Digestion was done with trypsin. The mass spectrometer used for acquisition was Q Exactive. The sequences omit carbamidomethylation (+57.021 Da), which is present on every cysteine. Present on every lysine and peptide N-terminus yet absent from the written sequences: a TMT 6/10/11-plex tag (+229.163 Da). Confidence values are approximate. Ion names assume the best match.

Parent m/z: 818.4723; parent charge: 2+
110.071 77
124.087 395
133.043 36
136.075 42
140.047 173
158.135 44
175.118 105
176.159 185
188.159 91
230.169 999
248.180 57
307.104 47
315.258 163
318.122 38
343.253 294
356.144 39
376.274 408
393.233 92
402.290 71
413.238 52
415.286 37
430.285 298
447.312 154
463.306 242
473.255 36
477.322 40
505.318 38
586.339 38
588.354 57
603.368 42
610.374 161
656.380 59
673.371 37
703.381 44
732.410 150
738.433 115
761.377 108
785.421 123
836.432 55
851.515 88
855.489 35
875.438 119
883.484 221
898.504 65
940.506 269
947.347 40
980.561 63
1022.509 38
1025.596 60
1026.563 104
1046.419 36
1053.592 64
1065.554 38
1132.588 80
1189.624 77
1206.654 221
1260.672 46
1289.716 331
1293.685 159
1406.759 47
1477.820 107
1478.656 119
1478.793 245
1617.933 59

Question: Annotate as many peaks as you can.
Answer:
376.274,y1 +K
447.312,y2 +A
610.374,y3 +Y
738.433,y4 +Q
851.515,y5 +L
980.561,y6 +E
1206.654,y8 +PE
1293.685,y9 +S
343.253,b1 +L
430.285,b2 +S
656.380,b4 +PE
785.421,b5 +E
898.504,b6 +L
1026.563,b7 +Q
1189.624,b8 +Y
1260.672,b9 +A
315.258,a1
402.290,a2
356.144,internal PEE
136.075,Imm-Y
230.169,whole tag

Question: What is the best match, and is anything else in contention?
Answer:
* LSPEELQYAK - 0.99

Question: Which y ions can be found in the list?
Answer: y1, y2, y3, y4, y5, y6, y8 and y9.

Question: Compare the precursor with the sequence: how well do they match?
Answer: Theoretical m/z 818.4715; mass error +0.9 ppm.